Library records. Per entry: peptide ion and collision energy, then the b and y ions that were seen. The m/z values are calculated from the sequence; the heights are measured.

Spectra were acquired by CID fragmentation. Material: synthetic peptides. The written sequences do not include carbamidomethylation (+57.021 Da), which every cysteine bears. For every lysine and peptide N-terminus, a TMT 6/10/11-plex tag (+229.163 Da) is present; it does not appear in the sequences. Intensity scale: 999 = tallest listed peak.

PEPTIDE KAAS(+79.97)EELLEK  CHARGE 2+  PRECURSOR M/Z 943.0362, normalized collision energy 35
376.276 819 y1
430.768 120 y5^2
505.318 200 y2
513.275 120 b5^2
577.797 30 b6^2
578.789 10 y7^2
587.428 500 b1
614.307 60 y8^2
618.402 160 y3
634.339 10 b7^2
658.465 200 b2
729.502 280 b3
731.486 240 y4
755.402 909 b9^2
860.529 250 y5
896.501 999 b4
989.572 320 y6
1025.543 70 b5
1154.586 110 b6
1156.570 120 y7
1227.607 120 y8
1267.670 50 b7
1298.644 190 y9
1380.754 30 b8
1509.797 130 b9

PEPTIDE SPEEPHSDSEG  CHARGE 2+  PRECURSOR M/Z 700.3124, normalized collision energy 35
317.202 50 b1
453.730 210 b6^2
494.173 20 y5
497.246 180 b7^2
542.215 20 y10^2
543.298 150 b3
554.759 529 b8^2
598.275 300 b9^2
631.232 50 y6
662.796 599 b10^2
672.340 999 b4
728.285 480 y7
769.393 80 b5
857.327 30 y8
906.452 190 b6
993.484 10 b7
1083.422 50 y10
1108.511 10 b8

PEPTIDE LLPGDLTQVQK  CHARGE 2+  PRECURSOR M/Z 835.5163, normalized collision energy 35
343.254 270 b1
376.276 70 y1
456.338 400 b2
504.334 120 y2
603.403 90 y3
607.851 50 y9^2
610.413 10 b4
664.393 60 y10^2
725.440 420 b5
731.461 50 y4
939.571 20 b7
945.593 430 y6
1060.620 30 y7
1067.630 50 b8
1117.641 50 y8
1166.698 60 b9
1214.694 999 y9
1294.757 50 b10
1327.778 140 y10